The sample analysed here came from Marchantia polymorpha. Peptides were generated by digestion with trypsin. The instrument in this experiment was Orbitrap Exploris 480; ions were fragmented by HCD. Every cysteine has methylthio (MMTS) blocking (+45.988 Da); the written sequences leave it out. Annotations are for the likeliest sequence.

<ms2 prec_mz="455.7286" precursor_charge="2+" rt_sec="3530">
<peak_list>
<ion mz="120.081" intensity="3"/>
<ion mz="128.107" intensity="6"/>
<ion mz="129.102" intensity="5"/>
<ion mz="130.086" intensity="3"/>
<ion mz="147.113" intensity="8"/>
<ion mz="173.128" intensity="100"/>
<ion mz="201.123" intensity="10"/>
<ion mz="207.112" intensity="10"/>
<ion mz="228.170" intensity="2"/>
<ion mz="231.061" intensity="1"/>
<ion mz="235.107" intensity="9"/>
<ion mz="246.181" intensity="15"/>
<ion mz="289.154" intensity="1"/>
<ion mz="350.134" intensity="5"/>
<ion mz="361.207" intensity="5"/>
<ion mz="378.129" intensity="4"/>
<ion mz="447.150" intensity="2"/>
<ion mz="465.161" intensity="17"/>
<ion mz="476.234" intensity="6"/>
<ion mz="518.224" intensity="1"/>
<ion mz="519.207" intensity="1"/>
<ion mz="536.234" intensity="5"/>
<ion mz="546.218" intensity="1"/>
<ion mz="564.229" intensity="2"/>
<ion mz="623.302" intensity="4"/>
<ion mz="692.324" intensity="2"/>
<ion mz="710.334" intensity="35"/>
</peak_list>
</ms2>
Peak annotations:
147.113 y1
246.181 y2
361.207 y3
476.234 y4
623.302 y5
710.334 y6
201.123 b2
129.102 y1-H2O
130.086 y1-NH3
228.170 y2-H2O
692.324 y6-H2O
173.128 a2
207.112 SF-CO internal
231.061 DD internal
235.107 SF internal
350.134 SFD internal
378.129 FDD internal
465.161 SFDD internal
120.081 Imm-F
Interpretation: SISFDDVK
Certainty: almost certain, 99%
Elemental formula: C40H63N9O15
Share of listed intensity explained: 93%
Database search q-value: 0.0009
Species: Marchantia polymorpha
Peptide ends: one end was not made by the enzyme